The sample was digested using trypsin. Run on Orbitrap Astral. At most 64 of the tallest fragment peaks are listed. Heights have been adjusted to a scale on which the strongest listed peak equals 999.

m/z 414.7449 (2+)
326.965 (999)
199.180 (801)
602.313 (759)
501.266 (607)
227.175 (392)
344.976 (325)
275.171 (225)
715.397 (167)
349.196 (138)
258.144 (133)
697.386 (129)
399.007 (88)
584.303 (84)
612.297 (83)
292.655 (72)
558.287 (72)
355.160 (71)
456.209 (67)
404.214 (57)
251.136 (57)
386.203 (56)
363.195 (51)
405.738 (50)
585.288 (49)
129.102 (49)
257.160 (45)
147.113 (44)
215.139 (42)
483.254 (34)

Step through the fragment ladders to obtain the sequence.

Precursor: m/z 414.7449; charge: 2+; neutral mass: 827.475 Da.

y ladder, read from the C-terminal end, beginning with water plus a proton (19.018):
y1 147.113: +128.095 = K
y2 275.171: +128.058 = Q
y3 404.214: +129.043 = E
y4 501.266: +97.052 = P
y5 602.313: +101.047 = T
y6 715.397: +113.084 = L/I
Step from the last y ion to MH+: 113.09 = L/I

The sequence assigned to this spectrum is ILTPEQK, and its computed mass is 827.475 Da. Telling L from I takes more than these masses.

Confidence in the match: 99%
Identified fragments:
mz,ion
129.102,y1-H2O+
147.113,y1+
199.180,a2+
215.139,int(LT)
227.175,b2+
251.136,y4++
257.160,y2-H2O+
258.144,y2-NH3+
275.171,y2+
292.655,y5-H2O++
349.196,y6-H2O++
355.160,int(PEQ)
386.203,y3-H2O+
404.214,y3+
405.738,precursor-H2O++
456.209,int(TPEQ)
483.254,y4-H2O+
501.266,y4+
584.303,y5-H2O+
585.288,y5-NH3+
602.313,y5+
697.386,y6-H2O+
715.397,y6+